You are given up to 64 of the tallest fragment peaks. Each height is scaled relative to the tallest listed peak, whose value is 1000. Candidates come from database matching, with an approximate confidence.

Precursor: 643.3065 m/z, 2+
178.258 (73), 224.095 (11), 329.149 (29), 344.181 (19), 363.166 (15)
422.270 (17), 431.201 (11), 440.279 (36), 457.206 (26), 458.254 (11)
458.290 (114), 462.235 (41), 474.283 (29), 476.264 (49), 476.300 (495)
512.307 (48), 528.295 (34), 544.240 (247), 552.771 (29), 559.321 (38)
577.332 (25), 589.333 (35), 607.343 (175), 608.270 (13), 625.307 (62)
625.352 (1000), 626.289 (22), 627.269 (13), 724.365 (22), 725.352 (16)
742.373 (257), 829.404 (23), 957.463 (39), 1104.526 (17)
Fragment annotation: 329.15 = b3; 363.17 = internal SQF; 457.21 = b4; 462.24 = internal VSQF; 544.24 = b5; 625.31 = y5-H2O; 626.29 = b6-NH3; 724.37 = b7-H2O; 725.35 = b7-NH3; 742.37 = b7; 829.40 = b8; 957.46 = b9; 1104.53 = b10
Putative peptide: AEQQSVVSQFY 99%
Calculated monoisotopic mass: 1284.5986 Da
Error: -0.1 ppm
Explained intensity: 26%
Backbone bonds with an ion: 7 of 10
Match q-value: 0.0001
From protein: Myocardin-related transcription factor B (MRTFB, Q9ULH7)
Position in protein: 678-688
Protein's organism: Homo sapiens
Neutral mass: 1284.598 Da

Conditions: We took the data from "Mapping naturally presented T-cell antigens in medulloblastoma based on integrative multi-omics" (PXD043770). The sample under study is from Homo sapiens. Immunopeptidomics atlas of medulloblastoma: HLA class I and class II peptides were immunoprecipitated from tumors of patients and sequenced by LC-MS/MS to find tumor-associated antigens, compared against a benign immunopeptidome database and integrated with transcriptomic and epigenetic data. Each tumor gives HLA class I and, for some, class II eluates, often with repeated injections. Prep note: protease digestion skipped. The instrument was Orbitrap Fusion Lumos, and the fragmentation method was CID.